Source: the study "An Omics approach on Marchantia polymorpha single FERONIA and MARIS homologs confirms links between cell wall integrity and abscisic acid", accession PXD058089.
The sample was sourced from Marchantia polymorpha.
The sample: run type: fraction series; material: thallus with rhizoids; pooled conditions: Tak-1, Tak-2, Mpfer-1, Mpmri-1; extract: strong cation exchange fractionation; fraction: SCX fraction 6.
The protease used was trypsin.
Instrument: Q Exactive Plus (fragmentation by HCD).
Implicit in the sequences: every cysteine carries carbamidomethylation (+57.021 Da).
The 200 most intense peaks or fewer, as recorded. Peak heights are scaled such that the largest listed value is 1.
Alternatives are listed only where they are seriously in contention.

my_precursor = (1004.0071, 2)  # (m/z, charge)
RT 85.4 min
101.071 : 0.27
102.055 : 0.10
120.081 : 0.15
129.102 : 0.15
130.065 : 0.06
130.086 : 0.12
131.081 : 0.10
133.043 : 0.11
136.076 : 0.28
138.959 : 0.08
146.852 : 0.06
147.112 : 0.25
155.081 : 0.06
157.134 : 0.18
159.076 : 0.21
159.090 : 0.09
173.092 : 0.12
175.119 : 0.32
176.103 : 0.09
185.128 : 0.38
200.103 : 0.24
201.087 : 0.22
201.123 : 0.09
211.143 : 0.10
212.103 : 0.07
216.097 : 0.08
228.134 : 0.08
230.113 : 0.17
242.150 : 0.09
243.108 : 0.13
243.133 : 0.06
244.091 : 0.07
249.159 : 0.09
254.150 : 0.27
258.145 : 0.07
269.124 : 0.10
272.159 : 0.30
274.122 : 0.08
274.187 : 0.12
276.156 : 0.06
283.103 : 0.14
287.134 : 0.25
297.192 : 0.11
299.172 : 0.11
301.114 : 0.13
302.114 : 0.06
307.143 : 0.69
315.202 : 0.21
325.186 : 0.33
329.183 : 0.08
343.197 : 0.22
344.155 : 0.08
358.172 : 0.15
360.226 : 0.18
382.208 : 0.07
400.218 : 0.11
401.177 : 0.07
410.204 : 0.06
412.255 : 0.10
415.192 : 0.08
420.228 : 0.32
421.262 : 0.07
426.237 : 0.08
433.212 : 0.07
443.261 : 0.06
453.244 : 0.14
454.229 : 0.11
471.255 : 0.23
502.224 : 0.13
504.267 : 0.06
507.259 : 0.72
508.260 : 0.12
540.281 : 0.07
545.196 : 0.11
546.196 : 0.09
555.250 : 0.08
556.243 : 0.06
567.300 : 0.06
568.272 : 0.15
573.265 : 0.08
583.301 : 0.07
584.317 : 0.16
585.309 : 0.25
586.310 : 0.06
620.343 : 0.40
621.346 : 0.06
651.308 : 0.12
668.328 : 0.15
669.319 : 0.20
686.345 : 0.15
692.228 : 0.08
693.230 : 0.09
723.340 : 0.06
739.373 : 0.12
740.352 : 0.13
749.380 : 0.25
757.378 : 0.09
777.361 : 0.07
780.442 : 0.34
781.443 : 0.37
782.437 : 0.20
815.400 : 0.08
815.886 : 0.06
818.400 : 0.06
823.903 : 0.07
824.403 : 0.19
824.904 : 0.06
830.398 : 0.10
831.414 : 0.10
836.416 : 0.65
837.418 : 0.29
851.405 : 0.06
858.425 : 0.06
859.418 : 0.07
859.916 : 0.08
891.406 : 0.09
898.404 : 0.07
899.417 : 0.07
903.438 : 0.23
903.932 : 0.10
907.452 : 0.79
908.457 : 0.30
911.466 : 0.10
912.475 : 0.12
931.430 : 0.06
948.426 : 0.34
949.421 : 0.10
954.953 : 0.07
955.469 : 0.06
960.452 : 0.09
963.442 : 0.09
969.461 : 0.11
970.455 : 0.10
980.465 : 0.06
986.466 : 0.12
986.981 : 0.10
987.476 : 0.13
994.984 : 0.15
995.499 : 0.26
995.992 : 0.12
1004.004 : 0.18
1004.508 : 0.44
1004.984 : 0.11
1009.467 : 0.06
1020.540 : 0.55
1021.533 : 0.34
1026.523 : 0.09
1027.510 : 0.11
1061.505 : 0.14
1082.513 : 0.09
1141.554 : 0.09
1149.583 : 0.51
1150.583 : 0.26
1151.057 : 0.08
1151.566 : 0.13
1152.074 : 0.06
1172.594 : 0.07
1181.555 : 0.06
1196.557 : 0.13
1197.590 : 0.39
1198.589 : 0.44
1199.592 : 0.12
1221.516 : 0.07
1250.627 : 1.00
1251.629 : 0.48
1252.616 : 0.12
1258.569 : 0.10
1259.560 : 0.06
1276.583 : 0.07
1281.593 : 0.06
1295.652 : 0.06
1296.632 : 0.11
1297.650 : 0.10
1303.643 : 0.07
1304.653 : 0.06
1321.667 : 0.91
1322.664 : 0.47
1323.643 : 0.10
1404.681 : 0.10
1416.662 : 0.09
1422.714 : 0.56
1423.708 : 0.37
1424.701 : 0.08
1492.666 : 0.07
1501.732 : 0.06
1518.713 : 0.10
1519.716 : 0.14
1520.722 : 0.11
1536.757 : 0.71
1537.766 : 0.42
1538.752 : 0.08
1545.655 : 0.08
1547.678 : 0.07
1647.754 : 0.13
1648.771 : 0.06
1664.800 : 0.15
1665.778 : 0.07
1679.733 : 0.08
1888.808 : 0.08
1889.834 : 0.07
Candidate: LASAQNTATELASELSLCK
Certainty: 99%
Runners-up: none close
Formula: C83H143N23O32S
Theoretical neutral mass: 2005.9990 Da
Cleavages seen: 17 of 18
Peak labels:
- y1+, 147.112
- y2+, 307.143
- y3+, 420.228
- y4+, 507.259
- y5+, 620.343
- y6+, 749.380
- y7+, 836.416
- y8+, 907.452
- y9+, 1020.540
- y10+, 1149.583
- y11+, 1250.627
- y12+, 1321.667
- y13+, 1422.714
- y14+, 1536.757
- y15+, 1664.800
- b2+, 185.128
- b3+, 272.159
- b4+, 343.197
- b5+, 471.255
- b7+, 686.345
- b8+, 757.378
- b9+, 858.425
- y1-H2O+, 129.102
- y1-NH3+, 130.086
- y7-H2O+, 818.400
- y12-H2O+, 1303.643
- y13-H2O+, 1404.681
- y14-NH3+, 1519.716
- y15-H2O++, 823.903
- y15-NH3++, 824.403
- y16-H2O++, 859.418
- y16-NH3++, 859.916
- y17-NH3++, 903.438
- b3-H2O+, 254.150
- b4-H2O+, 325.186
- b5-H2O+, 453.244
- b5-NH3+, 454.229
- b6-NH3+, 568.272
- b7-H2O+, 668.328
- b7-NH3+, 669.319
- b8-H2O+, 739.373
- b8-NH3+, 740.352
- b10-H2O+, 969.461
- a2+, 157.134
- a4+, 315.202
- a5+, 443.261
- p-NH3++, 995.499
- p++, 1004.004
- internal AS-CO, 131.081
- internal TA-H2O, 155.081
- internal AS, 159.076
- internal TA, 173.092
- internal AQ, 200.103
- internal LS, 201.123
- internal ASA-H2O, 212.103
- internal NT, 216.097
- internal ASA, 230.113
- internal QN, 243.108
- internal EL, 243.133
- internal SAQ-H2O, 269.124
- internal LC, 274.122
- internal SAQ, 287.134
- internal QNT, 344.155
- internal ASAQ, 358.172
- internal SAQN, 401.177
- internal AQNT, 415.192
- Q immonium, 101.071
- E immonium, 102.055
- C(cam) immonium, 133.043
- y4+ iso1, 508.260
- y5+ iso1, 621.346
- y15-NH3++ iso1, 824.904
- y7+ iso1, 837.418
- y17-NH3++ iso1, 903.932
- y8+ iso1, 908.457
- p-NH3++ iso1, 995.992
- y10+ iso1, 1150.583
- y11+ iso1, 1251.629
- y12-H2O+ iso1, 1304.653
- y12+ iso1, 1322.664
- y13+ iso1, 1423.708
- y13+ iso2, 1424.701
- y14-NH3+ iso1, 1520.722
- y14+ iso1, 1537.766